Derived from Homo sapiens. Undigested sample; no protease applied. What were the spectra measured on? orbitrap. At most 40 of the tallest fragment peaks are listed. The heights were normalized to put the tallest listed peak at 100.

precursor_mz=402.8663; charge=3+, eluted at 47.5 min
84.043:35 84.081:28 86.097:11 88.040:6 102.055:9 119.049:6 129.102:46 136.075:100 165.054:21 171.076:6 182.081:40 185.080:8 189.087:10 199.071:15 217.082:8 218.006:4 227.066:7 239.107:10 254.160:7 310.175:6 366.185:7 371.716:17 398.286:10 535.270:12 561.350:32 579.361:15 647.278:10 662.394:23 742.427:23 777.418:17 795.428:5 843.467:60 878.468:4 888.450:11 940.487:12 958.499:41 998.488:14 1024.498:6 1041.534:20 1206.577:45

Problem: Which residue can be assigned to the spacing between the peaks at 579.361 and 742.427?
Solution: Here the gap is 163.066, a match for tyrosine (Y) with its residue mass of 163.063.

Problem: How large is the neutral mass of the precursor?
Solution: It is 1205.577 Da, since (m/z − 1.00728) × 3 gives that value.

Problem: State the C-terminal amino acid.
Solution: Y, that is, tyrosine.

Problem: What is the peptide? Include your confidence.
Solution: M(ox)TDTYRLKY, 99%

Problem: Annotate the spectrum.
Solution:
136.075,Imm-Y
843.467,y6
1206.577,precursor
958.499,y7
182.081,y1
561.350,y4-H2O
84.081,Imm-K-NH3
742.427,y5
1041.534,y8-H2O
371.716,y5(2+)
579.361,y4
199.071,internal-TD-H2O
940.487,y7-H2O
86.097,Imm-L/I
189.087,internal-TD-CO
398.286,internal-RLK
217.082,internal-TD
310.175,y2
88.040,Imm-D

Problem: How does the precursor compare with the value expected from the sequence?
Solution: The theoretical m/z is 402.8656, which gives an error of +1.7 ppm.

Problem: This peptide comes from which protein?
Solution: Ubiquitin carboxyl-terminal hydrolase 53 (USP53, Q70EK8), residues 1045 to 1053.

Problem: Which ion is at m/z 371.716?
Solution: Identity of m/z 371.716: y5(2+) - the last 5 residues (YRLKY), charge 2+.

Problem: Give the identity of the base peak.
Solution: The identity of the m/z 136.075 peak is Imm-Y: the immonium ion of tyrosine.